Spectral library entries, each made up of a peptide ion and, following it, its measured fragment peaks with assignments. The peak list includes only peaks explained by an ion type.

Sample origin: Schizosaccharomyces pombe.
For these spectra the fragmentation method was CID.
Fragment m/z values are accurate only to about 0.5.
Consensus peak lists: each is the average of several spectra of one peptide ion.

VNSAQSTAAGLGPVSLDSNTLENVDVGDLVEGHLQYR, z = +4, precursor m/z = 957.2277
922.00 : 18 (y16++)
924.20 : 18 (y25+++)
937.10 : 41 (y26-H2O+++)
943.00 : 100 (y26+++)
982.60 : 9 (b11-H2O)
983.70 : 5 (b11-H2O isotope)
999.90 : 41 (y28+++)
1001.40 : 5 (y8)
1023.30 : 9 (y29+++)
1029.20 : 5 (y18++)
1039.50 : 4 (b12-H2O)
1086.10 : 5 (y19++)
1129.50 : 10 (y20++)
1178.50 : 10 (y21-H2O++ or y21-NH3++)
1187.20 : 18 (y21++)
1287.60 : 11 (y23++)
Posterior probability: 0.99

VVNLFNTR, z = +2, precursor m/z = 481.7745
171.10 : 8 (a2)
199.10 : 15 (b2)
276.10 : 5 (y2)
313.30 : 12 (b3)
390.20 : 15 (y3)
409.30 : 4 (b4-NH3)
426.20 : 15 (b4)
427.30 : 4 (b4 isotope)
537.20 : 56 (y4)
573.30 : 6 (b5)
650.40 : 21 (y5)
651.30 : 4 (y5 isotope)
764.30 : 100 (y6)
Posterior probability: 0.99

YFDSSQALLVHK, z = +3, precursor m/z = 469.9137
283.10 : 20 (a2)
311.10 : 6 (b2)
492.10 : 7 (y9++)
496.40 : 3 (y4)
540.30 : 4 (y10-H2O++)
549.50 : 100 (y10++)
609.40 : 2 (y5)
623.00 : 23 (y11++)
680.40 : 1 (y6)
Posterior probability: 0.99